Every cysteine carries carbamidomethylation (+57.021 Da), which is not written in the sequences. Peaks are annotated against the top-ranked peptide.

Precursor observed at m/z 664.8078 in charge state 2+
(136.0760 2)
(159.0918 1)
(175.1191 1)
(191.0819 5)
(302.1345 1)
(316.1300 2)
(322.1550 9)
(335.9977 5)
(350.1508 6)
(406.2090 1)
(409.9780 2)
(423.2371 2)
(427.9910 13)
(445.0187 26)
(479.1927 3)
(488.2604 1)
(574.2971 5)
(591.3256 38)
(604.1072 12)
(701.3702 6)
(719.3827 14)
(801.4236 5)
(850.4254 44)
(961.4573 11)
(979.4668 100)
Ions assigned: {"imm. Y": 136.0760, "imm. W": 159.0918, "y1": 175.1191, "WE internal": 316.1300, "a2": 322.1550, "b2": 350.1508, "y3-NH3": 406.2090, "y3": 423.2371, "b3": 479.1927, "y5-NH3": 574.2971, "y5": 591.3256, "y6-H2O": 701.3702, "y6": 719.3827, "y7": 850.4254, "y8-H2O": 961.4573, "y8": 979.4668}
Match: YWEMQPATFR (confident, 99%)
Calculated monoisotopic mass: 1327.6019 Da
Error: -0.7 ppm
Share of listed intensity explained: 78%
Measured neutral mass: 1327.601 Da
Order not shown by the fragments: Y1-W2, P6-A7, T8-F9

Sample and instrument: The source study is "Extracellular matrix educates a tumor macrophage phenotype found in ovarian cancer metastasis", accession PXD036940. Origin (species): Homo sapiens. Conditions of this sample: clinical group: ovarian cancer metastasis; extract: ECM enrichment, urea solubilization, trypsin digest. Proteins were proteolysed with trypsin. Acquisition was done on Q Exactive.